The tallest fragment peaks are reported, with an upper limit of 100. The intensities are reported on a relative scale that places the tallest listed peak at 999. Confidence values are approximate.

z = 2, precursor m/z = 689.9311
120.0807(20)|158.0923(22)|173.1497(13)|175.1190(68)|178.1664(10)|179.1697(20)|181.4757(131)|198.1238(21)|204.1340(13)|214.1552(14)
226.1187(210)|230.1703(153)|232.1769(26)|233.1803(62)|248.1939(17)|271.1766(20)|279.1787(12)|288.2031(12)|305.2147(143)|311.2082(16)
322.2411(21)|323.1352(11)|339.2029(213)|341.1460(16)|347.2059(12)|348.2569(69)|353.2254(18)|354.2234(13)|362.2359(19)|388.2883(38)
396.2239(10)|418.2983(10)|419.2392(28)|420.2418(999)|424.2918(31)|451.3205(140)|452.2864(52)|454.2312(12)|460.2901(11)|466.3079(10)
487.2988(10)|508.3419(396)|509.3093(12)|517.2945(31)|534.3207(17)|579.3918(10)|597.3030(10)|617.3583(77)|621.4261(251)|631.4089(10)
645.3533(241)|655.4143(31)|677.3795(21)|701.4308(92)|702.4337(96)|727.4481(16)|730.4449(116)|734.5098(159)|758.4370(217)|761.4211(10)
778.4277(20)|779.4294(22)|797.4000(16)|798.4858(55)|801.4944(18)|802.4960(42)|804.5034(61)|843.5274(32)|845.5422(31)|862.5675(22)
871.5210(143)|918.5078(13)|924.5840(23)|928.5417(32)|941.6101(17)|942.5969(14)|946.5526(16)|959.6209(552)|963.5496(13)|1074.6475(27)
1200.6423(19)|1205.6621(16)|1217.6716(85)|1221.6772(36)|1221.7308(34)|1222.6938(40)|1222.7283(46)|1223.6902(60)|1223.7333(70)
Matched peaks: 420.2418 [b1], 959.6209 [y6], 508.3419 [y2], 621.4261 [y3], 645.3533 [b3], 758.4370 [b4], 339.2029 [internal PQL], 226.1187 [internal PQ], 734.5098 [y4], 871.5210 [b5], 305.2147 [whole tag], 451.3205 [y1], 730.4449 [a4], 617.3583 [a3], 452.2864 [internal PQLL], 928.5417 [b6], 843.5274 [a5], 845.5422 [y5-17], 517.2945 [b2], 862.5675 [y5], 198.1238 [internal PQ-28], 942.5969 [y6-17], 509.3093 [internal PQLLG]
Top hit: (tmtpro)-DPQLLGK(tmtpro) [almost certain, 99%]
Formula: C50[13C]14H109N11[15N]4O17
Theoretical neutral mass: 1377.8477 Da
Precursor error: -0.0 ppm
Bond coverage: 6 of 6
Probably co-isolated: (tmtpro)-GVTDTLAQIR, 2+, precursor 689.40. Ions: 175.1190 [y1], 288.2031 [y2], 487.2988 [y4], 677.3795 [b4], 701.4308 [y6], 778.4277 [b5]

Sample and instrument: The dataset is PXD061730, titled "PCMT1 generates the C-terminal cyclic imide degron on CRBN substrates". Species listed for the study: Homo sapiens and Mus musculus. Sample conditions: run type: fraction series; material: hippocampus; tmt channels: wild type and Crbn knockout mice (4 each); fraction: 10. Peptides were generated by digestion with trypsin. The mass spectrometer used was Orbitrap Eclipse, with HCD as the fragmentation method.